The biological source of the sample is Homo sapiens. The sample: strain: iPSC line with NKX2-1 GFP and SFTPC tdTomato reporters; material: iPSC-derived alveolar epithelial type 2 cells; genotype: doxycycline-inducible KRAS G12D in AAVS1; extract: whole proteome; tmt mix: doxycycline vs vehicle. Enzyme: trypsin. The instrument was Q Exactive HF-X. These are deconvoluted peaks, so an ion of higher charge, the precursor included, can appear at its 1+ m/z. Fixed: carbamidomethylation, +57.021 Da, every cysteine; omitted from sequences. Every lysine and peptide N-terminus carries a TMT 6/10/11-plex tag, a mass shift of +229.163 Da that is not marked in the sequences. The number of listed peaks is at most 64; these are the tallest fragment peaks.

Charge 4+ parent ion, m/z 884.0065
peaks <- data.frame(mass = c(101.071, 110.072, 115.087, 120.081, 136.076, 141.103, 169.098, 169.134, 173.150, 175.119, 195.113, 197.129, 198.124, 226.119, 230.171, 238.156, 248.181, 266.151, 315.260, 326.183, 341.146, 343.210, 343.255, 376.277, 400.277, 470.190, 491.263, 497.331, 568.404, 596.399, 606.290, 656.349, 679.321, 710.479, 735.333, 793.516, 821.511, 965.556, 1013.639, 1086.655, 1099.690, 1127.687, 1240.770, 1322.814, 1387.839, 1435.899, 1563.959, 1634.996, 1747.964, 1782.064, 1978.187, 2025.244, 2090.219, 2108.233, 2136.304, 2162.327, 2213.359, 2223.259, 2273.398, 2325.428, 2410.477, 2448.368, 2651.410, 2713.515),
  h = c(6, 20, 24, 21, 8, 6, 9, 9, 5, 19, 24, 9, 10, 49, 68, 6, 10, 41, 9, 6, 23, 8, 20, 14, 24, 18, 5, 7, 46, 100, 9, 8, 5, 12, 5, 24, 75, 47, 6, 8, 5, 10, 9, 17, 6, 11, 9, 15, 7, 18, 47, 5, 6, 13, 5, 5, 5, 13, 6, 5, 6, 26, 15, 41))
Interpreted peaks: y1 = 175.119, y3 = 343.210, y7 = 656.349, y10 = 965.556, y11 = 1322.814, y12 = 1435.899, y13 = 1563.959, y14 = 1634.996, y15 = 1782.064, y17 = 1978.187, b1 = 343.255, b2 = 400.277, b3 = 497.331, b4 = 596.399, b6 = 821.511, b9 = 1086.655, y3-NH3 = 326.183, y18-NH3 = 2090.219, a1 = 315.260, a4 = 568.404, a6 = 793.516, int PA-CO = 141.103, int PA = 169.098, int PV-CO = 169.134, int PP = 195.113, int PV = 197.129, int PQ-CO = 198.124, int PQ = 226.119, int PPA = 266.151, int PQD = 341.146, int PQDE = 470.190, int PQPPA = 491.263, int PPAPQD = 606.290, imm. Q = 101.071, imm. F = 120.081, cleaved tag = 230.171
Best hit: LGPVPQPPAPQDEPVFAQLKPVLGAANPAR (prob. 0.99)
Molecular formula: C157[13C]8H264N40[15N]2O43
Matched intensity: 74%
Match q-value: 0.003
From protein: Krueppel-like factor 5 (KLF5, Q13887)
Observed mass: 3531.997 Da